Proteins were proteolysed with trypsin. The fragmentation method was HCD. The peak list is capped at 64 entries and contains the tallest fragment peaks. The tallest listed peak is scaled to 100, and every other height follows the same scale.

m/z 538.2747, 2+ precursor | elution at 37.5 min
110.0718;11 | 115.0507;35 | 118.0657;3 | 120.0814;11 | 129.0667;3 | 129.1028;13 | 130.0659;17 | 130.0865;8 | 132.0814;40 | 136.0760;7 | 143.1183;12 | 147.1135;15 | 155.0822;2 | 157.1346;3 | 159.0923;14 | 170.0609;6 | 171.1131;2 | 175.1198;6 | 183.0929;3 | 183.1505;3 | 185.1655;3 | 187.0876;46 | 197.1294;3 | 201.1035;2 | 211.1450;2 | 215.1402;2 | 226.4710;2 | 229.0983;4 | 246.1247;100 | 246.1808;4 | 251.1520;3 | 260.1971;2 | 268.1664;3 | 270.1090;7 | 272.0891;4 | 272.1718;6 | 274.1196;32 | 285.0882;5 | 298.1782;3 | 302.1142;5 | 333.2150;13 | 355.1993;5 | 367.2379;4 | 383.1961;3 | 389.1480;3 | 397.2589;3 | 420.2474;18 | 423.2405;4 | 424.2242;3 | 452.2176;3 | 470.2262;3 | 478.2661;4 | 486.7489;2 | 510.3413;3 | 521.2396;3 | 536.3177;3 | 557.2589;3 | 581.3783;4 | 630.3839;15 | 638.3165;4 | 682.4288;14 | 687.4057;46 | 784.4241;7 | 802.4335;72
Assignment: SWDGPLSSVK
How sure: near certain
Modified residues: none
Theoretical neutral mass: 1074.5346 Da
Precursor error: +0.3 ppm
Share of listed intensity explained: 57%
Cleavages seen: 7 of 9
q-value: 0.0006
Termini: one end was not made by the enzyme
What each peak is:
110.0718;11 <n/a> | 115.0507;35 <n/a> | 118.0657;3 <n/a> | 120.0814;11 <n/a> | 129.0667;3 <n/a> | 129.1028;13 <y1-H2O> | 130.0659;17 <n/a> | 130.0865;8 <y1-NH3> | 132.0814;40 <n/a> | 136.0760;7 <n/a> | 143.1183;12 <n/a> | 147.1135;15 <y1> | 155.0822;2 <GP internal> | 157.1346;3 <n/a> | 159.0923;14 <Imm-W> | 170.0609;6 <n/a> | 171.1131;2 <n/a> | 175.1198;6 <n/a> | 183.0929;3 <n/a> | 183.1505;3 <PL-CO internal> | 185.1655;3 <n/a> | 187.0876;46 <n/a> | 197.1294;3 <n/a> | 201.1035;2 <n/a> | 211.1450;2 <PL internal> | 215.1402;2 <n/a> | 226.4710;2 <n/a> | 229.0983;4 <n/a> | 246.1247;100 <a2> | 246.1808;4 <y2> | 251.1520;3 <n/a> | 260.1971;2 <n/a> | 268.1664;3 <GPL internal> | 270.1090;7 <DGP internal> | 272.0891;4 <n/a> | 272.1718;6 <n/a> | 274.1196;32 <b2> | 285.0882;5 <n/a> | 298.1782;3 <PLS internal> | 302.1142;5 <WD internal> | 333.2150;13 <y3> | 355.1993;5 <GPLS internal> | 367.2379;4 <n/a> | 383.1961;3 <DGPL internal> | 389.1480;3 <b3> | 397.2589;3 <n/a> | 420.2474;18 <y4> | 423.2405;4 <n/a> | 424.2242;3 <n/a> | 452.2176;3 <n/a> | 470.2262;3 <n/a> | 478.2661;4 <n/a> | 486.7489;2 <n/a> | 510.3413;3 <n/a> | 521.2396;3 <n/a> | 536.3177;3 <n/a> | 557.2589;3 <n/a> | 581.3783;4 <n/a> | 630.3839;15 <y6> | 638.3165;4 <n/a> | 682.4288;14 <n/a> | 687.4057;46 <y7> | 784.4241;7 <y8-H2O> | 802.4335;72 <y8>